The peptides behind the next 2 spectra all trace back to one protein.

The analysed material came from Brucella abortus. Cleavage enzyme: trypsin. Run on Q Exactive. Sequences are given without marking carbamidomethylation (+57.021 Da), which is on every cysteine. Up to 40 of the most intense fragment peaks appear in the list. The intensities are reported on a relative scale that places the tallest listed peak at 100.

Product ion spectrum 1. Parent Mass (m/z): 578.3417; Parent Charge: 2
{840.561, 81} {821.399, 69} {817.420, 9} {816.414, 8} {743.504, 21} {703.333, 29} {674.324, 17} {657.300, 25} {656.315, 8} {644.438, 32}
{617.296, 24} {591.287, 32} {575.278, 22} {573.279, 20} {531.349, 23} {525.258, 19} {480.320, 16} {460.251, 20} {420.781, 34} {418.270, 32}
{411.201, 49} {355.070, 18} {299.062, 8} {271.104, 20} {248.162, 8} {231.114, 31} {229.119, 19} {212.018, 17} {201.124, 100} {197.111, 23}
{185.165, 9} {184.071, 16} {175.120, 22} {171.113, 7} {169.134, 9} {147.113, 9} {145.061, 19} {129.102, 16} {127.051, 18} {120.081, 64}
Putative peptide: GSGNPVLLGITK (confident, 99%)
Assigned peaks: 127.051 (b2-H2O), 129.102 (y1-H2O), 145.061 (b2), 147.113 (y1), 184.071 (b3-H2O), 248.162 (y2), 418.270 (y4), 420.781 (y8^2), 480.320 (int(PVLLG)), 531.349 (y5), 644.438 (y6), 743.504 (y7), 840.561 (y8)

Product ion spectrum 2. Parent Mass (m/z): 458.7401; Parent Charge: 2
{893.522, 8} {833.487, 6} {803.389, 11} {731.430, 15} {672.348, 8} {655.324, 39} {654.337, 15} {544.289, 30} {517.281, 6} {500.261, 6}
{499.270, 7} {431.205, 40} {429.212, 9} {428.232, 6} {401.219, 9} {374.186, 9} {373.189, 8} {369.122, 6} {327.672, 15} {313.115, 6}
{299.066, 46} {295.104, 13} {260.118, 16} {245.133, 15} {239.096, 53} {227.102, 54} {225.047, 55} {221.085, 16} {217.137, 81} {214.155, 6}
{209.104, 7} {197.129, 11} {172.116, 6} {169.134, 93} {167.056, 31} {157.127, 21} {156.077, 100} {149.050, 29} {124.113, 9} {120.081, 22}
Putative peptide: IMQLGFAH (confident, 99%)
Assigned peaks: 120.081 (imm F), 156.077 (y1), 209.104 (y2-H2O), 217.137 (a2), 245.133 (b2), 373.189 (b3), 374.186 (y3), 431.205 (y4), 544.289 (y5), 655.324 (y6-NH3), 672.348 (y6), 803.389 (y7)

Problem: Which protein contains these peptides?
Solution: DNA-directed RNA polymerase subunit beta' (rpoC, Q57CP9).

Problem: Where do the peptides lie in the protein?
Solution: IMQLGFAH (624-631), GSGNPVLLGITK (1295-1306).

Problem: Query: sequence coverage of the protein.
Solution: They cover 20 of 1400 residues (1%).